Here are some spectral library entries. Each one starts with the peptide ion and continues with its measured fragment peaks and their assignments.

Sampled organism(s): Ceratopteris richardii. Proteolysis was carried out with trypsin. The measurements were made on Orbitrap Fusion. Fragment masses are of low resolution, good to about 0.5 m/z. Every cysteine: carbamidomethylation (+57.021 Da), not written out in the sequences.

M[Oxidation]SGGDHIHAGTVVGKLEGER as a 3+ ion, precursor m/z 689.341
1116.03/95
960.45/95
927.08/170
917.39/80
916.60/195 [y18^2]
888.58/223
887.52/189 [y8]
870.52/86 [y8-NH3]
851.17/126
820.84/117
807.99/114
802.40/261
789.38/87 [y7 iso1]
788.34/380 [y7]
784.35/159
770.42/92 [y7-H2O]
766.86/89
680.92/489
680.04/520
679.15/338
678.03/95
677.31/359 [y13^2]
675.94/135
675.08/105
674.32/82
673.08/86
672.29/223
671.42/885
670.36/91
669.21/107
668.19/1000 [b14^2]
666.99/157
665.93/91
663.27/193
662.31/683
659.16/185
656.91/221
656.17/116
648.13/129
647.08/159
646.22/84
644.58/132
640.66/93
630.44/91
626.46/165
611.68/195
608.56/336 [y12^2]
605.75/79
603.39/283 [y5]
593.07/99
590.23/204 [b12^2]
581.45/91
576.31/123
572.66/191
568.28/107
566.86/109
554.93/168
543.43/86
532.55/107
526.22/133
490.27/134 [y4 or b10^2]
478.19/100
462.24/96
396.21/89
How sure: almost certain

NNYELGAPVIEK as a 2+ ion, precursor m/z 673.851
1119.67/198 [y10 iso1]
1118.56/380 [y10]
1059.73/163
1058.57/234
971.57/182
958.49/148 [b9]
956.74/139 [y9 iso1]
955.61/387 [y9]
907.84/152
907.13/152
839.20/138
831.26/151
826.44/589 [y8]
801.78/143
794.51/150
774.07/143
762.35/218 [b7]
758.93/146
744.53/196
743.15/145
714.51/226 [y7 iso1]
713.42/1000 [y7]
711.38/189
692.38/153
665.43/777
664.56/1000 [prec-H2O^2]
662.48/413
661.54/588
659.93/221
659.23/195
657.36/283 [y6 iso1]
656.34/930 [y6]
655.28/625
653.49/212
647.42/244
646.50/167
643.45/227
637.91/234
635.46/139 [b5 iso1]
634.35/380 [b5]
633.35/176
628.37/192
626.87/164
623.32/289
617.32/197 [b5-NH3 or y11^2]
610.74/185
605.26/238
600.48/319
597.57/141
594.83/261
589.21/210
585.33/354 [y5]
580.35/133
559.81/215 [y10^2]
556.22/156
551.36/280
547.15/150
529.28/173
521.01/584
517.31/197
508.33/217
501.80/142
486.26/218
392.28/225
How sure: almost certain